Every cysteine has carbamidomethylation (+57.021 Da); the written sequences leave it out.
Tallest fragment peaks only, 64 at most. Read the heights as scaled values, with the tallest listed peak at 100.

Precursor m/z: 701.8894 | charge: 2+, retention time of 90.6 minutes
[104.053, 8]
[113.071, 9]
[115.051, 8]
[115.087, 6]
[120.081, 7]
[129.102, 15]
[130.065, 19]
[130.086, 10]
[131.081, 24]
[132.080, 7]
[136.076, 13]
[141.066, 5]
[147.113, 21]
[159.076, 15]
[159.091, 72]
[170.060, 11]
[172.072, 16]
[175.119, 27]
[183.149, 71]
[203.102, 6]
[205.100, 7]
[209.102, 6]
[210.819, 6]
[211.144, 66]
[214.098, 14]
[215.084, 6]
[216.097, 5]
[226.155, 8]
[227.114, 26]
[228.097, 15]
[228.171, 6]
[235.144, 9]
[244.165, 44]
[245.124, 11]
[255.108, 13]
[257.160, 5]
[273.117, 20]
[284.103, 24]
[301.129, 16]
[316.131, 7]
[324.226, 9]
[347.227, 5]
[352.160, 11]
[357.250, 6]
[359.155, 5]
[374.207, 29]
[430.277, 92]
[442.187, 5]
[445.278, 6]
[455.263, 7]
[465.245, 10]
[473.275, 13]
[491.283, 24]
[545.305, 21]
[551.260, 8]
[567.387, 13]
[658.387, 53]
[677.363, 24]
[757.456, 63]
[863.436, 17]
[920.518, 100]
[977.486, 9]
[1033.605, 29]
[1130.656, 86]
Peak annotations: 115.051 (b2) | 131.081 (internal GT-CO) | 136.076 (Imm-Y) | 141.066 (internal GT-H2O) | 159.076 (internal GT) | 172.072 (b3) | 175.119 (y1) | 183.149 (internal PL-CO) | 211.144 (internal PL) | 216.097 (internal GGT) | 245.124 (a4) | 255.108 (b4-H2O) | 257.160 (y2-NH3) | 273.117 (b4) | 352.160 (b5-H2O) | 374.207 (internal PLY) | 430.277 (y4) | 465.245 (b6-H2O) | 473.275 (internal PLYV) | 545.305 (y5) | 658.387 (y6) | 757.456 (y7) | 920.518 (y8) | 1033.605 (y9) | 1130.656 (y10)
Hits:
1. GGGTPLYVIDGVVR [99%]
Mods: none
Elemental formula: C63H103N17O19
Bond coverage: 10 of 13
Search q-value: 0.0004
Residues the ladder does not order: G11-V13

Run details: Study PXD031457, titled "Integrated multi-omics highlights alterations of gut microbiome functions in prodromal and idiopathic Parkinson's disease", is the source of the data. Recorded for this sample: organism: human gut metagenome; material: feces. Peptides were generated by digestion with trypsin. Which instrument? Q Exactive HF.